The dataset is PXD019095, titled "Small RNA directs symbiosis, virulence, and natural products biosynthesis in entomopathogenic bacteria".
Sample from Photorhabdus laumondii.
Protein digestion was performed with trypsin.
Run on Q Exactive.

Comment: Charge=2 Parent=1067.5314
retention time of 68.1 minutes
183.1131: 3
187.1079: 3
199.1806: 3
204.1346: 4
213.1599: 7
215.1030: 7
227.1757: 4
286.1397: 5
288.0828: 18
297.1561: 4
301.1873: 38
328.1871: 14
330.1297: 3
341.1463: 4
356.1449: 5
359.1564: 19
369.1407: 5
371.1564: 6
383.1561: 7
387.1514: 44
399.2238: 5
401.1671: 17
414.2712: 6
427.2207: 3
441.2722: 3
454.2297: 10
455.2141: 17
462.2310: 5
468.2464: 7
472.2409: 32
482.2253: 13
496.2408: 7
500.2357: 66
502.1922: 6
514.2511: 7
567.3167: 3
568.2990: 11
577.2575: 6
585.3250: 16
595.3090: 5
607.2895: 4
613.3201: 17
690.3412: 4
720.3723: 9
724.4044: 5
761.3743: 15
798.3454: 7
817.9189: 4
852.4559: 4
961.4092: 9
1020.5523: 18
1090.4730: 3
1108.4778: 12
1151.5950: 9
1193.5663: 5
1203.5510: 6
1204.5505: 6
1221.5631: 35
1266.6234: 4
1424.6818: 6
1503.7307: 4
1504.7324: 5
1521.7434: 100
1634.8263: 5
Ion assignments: y2-NH3 (187.1079), int. LI-CO (199.1806), y2 (204.1346), int. VL (213.1599), int. DV (215.1030), int. LI (227.1757), b3 (288.0828), int. PAQ (297.1561), y3 (301.1873), int. DVL (328.1871), int. DDV (330.1297), a4 (359.1564), b4-H2O (369.1407), int. PGTD (371.1564), b4 (387.1514), y4 (414.2712), int. DVLI (441.2722), a5 (472.2409), b5-H2O (482.2253), b5 (500.2357), int. PGTDM (502.1922), a6 (585.3250), b6-H2O (595.3090), int. PAQYF (607.2895), b6 (613.3201), int. PAQYFL (720.3723), y6 (724.4044), y14++ (761.3743), y15++ (817.9189), y7 (852.4559), y9 (1020.5523), y10 (1151.5950), y11 (1266.6234), y13 (1424.6818), y14-H2O (1503.7307), y14-H2O 13C (1504.7324), y14 (1521.7434), y15 (1634.8263)
Potential peptides:
* GDDVLIPGTDMPAQYFLPGK: confident
Modified residues: none
Chemical formula: C97H148N22O30S
Precursor error: +1.4 ppm
Bonds covered: 13 of 19
From protein: DNA-directed RNA polymerase subunit beta' (rpoC, Q7N9A3)
Location: 1085-1104